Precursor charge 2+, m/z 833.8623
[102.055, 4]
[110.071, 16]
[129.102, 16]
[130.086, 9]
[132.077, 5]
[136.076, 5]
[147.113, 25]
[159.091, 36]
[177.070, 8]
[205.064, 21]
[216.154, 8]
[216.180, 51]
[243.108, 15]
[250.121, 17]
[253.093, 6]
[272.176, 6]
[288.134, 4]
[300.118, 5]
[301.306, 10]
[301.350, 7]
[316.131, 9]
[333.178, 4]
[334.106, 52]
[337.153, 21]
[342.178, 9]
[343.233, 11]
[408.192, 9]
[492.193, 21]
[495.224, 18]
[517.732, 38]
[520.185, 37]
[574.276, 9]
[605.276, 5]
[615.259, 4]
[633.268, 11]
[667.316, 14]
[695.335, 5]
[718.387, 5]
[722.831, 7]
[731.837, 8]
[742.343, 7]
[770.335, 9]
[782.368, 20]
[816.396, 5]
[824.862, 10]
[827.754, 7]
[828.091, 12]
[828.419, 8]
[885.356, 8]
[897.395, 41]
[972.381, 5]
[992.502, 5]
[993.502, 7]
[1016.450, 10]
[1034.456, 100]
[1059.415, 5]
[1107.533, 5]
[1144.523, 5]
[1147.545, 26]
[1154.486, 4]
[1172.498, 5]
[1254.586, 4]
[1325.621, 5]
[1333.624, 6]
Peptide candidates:
1) TCEWIHDSSLSASCK (prob. 99%)
Modifications: none; Theoretical neutral mass: 1665.7127 Da; Precursor mass error: -1.6 ppm; Intensity explained: 76%; Backbone bonds with an ion: 13 of 14; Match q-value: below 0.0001; Protein: Prosaposin (Psap, Q61207); Protein positions: 93-107; Measured neutral mass: 1665.710 Da
Identified fragments: 102.055 -> Imm-E; 110.071 -> Imm-H; 129.102 -> y1-H2O; 130.086 -> y1-NH3; 147.113 -> y1; 159.091 -> Imm-W; 177.070 -> a2; 205.064 -> b2; 250.121 -> y2; 253.093 -> HD internal; 288.134 -> EW-CO internal; 316.131 -> EW internal; 334.106 -> b3; 337.153 -> y3; 408.192 -> y4; 492.193 -> a4; 495.224 -> y5; 517.732 -> y10(2+); 520.185 -> b4; 574.276 -> y11(2+); 605.276 -> a5; 615.259 -> b5-H2O; 633.268 -> b5; 667.316 -> y12(2+); 695.335 -> y7; 722.831 -> y13-H2O(2+); 731.837 -> y13(2+); 770.335 -> b6; 782.368 -> y8; 824.862 -> precursor-H2O(2+); 885.356 -> b7; 897.395 -> y9; 972.381 -> b8; 1016.450 -> y10-H2O; 1034.456 -> y10; 1059.415 -> b9; 1147.545 -> y11; 1154.486 -> b10-H2O; 1172.498 -> b10; 1333.624 -> y12

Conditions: The material is from Mus musculus. The sample: strain: C57BL/10J; extract: SDS lysate, MED FASP LysC and trypsin digest. Enzyme used for proteolysis: trypsin. Run on Q Exactive HF, fragmented with HCD.